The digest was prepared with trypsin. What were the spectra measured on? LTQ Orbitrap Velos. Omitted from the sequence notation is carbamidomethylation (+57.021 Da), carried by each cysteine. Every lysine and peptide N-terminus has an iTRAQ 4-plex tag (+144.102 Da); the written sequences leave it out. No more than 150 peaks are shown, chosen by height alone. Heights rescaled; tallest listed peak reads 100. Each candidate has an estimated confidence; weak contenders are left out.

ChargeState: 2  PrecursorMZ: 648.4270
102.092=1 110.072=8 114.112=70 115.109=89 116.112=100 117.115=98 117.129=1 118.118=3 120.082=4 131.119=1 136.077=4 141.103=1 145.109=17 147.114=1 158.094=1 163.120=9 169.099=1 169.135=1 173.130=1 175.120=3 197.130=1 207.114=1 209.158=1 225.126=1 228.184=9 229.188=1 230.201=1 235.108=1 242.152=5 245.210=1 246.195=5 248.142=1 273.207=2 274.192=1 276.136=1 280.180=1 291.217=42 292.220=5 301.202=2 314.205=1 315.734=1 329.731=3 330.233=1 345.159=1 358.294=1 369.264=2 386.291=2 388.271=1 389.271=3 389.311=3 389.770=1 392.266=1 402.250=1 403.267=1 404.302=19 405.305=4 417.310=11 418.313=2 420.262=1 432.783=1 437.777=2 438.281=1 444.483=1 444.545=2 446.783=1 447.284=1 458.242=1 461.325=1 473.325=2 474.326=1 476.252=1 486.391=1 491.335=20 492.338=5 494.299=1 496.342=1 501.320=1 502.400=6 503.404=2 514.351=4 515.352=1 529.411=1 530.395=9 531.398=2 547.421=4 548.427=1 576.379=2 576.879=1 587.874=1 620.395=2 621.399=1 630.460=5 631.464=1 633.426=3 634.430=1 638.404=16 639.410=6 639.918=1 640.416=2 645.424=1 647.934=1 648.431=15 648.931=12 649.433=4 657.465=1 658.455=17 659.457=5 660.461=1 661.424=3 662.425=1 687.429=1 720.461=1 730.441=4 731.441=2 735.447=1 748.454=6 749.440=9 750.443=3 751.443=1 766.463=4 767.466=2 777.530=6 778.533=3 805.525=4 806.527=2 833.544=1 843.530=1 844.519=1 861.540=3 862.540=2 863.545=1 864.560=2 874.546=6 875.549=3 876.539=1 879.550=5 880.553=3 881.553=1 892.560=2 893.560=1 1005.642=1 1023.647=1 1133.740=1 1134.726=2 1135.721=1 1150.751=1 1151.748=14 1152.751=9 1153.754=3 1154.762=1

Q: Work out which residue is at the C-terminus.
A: Residue: lysine (K).

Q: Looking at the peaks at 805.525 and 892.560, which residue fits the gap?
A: That is a gap of 87.035, so it matches serine (S) (residue mass 87.032).

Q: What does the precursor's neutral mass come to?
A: 1294.839 Da = 2 × (m/z − 1.00728).

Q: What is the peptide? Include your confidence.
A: KLQFSLK
Match confidence: 99%

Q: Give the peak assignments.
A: reporter 114.112, reporter 115.109, reporter 116.112, reporter 117.115, reporter 13C 118.118, immonium F 120.082, whole tag 145.109, internal FS-CO 207.114, internal FS 235.108, internal LQ 242.152, internal QF-CO 248.142, y1-H2O 273.207, y1-NH3 274.192, internal QF 276.136, y1 291.217, y1 13C 292.220, y2-H2O 386.291, a1 389.311, b4++ 403.267, y2 404.302, y2 13C 405.305, b1 417.310, b1 13C 418.313, b5-H2O++ 437.777, b5-H2O++ 13C 438.281, b5++ 446.783, b5++ 13C 447.284, y3-H2O 473.325, y3-H2O 13C 474.326, internal LQFS 476.252, y3 491.335, y3 13C 492.338, a2 502.400, a2 13C 503.404, b2 530.395, b2 13C 531.398, y4-H2O 620.395, y4-H2O 13C 621.399, a3 630.460, a3 13C 631.464, y4 638.404, y4 13C 639.410, y4 13C2 640.416, p++ 648.431, p++ 13C 648.931, p++ 13C2 649.433, b3 658.455, b3 13C 659.457, b3 13C2 660.461, y5-H2O 748.454, y5-NH3 749.440, y5-NH3 13C 750.443, y5-NH3 13C2 751.443, y5 766.463, y5 13C 767.466, a4 777.530, a4 13C 778.533, b4 805.525, b4 13C 806.527, y6-H2O 861.540, y6-H2O 13C 862.540, y6-H2O 13C2 863.545, a5 864.560, b5-H2O 874.546, b5-H2O 13C 875.549, b5-H2O 13C2 876.539, y6 879.550, y6 13C 880.553, y6 13C2 881.553, b5 892.560, b5 13C 893.560, b6 1005.642

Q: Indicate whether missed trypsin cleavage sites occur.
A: Missed cleavage count: 1; located after K1.

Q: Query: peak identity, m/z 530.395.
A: What appears at m/z 530.395 is b2, namely the first 2 residues (KL), charge 1+.

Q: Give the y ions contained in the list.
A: y1, y2, y3, y4, y5 and y6.

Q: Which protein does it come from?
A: Transcription factor BTF3 (BTF3, P20290), residues 87 to 93.